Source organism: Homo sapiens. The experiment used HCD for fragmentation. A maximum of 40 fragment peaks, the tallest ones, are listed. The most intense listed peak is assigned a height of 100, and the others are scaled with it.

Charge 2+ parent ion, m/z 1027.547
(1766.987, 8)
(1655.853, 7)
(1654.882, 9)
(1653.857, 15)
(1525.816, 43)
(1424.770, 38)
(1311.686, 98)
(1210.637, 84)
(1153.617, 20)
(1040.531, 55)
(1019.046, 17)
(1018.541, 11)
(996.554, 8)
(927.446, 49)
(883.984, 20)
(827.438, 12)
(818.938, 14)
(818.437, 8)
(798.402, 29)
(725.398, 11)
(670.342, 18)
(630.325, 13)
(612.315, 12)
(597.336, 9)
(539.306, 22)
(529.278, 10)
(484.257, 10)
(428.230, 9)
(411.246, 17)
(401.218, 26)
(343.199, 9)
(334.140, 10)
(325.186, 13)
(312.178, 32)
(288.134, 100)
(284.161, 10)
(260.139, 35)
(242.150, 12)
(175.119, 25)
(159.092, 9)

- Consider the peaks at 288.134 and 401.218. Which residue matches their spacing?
  They sit 113.084 apart, and that matches leucine or isoleucine (L/I) (residue mass 113.084).

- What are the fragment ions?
  y1 +R 175.119, y2 +H 312.178, y3 +V 411.246, y4 +Q 539.306, y5 +M 670.342, y6 +Q 798.402, y7 +E 927.446, y8 +L 1040.531, y9 +L 1153.617, y10 +G 1210.637, y11 +T 1311.686, y12 +L 1424.770, y13 +T 1525.816, y14 2+ +Q 827.438, y15 2+ +L 883.984, b2 +TW 288.134, b3 +L 401.218, b4 +Q 529.278, b5 +T 630.325, y14-H2O 2+ 818.437, b5-H2O 612.315, b6-H2O 725.398, b9-H2O 996.554, a2 260.139, precursor-H2O 2+ 1018.541, internal-LQ 242.150, internal-LQT-H2O 325.186, internal-LQT 343.199, internal-WLQ 428.230, imm(W) 159.092, y14-H2O 2+ isotope 818.938, precursor-H2O 2+ isotope 1019.046

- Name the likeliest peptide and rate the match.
  TWLQTLTGLLEQMQVHR
P(correct): 0.99
Alternatives: none close

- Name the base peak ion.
  It is b2 at m/z 288.134: the first 2 residues (TW), charge 1+.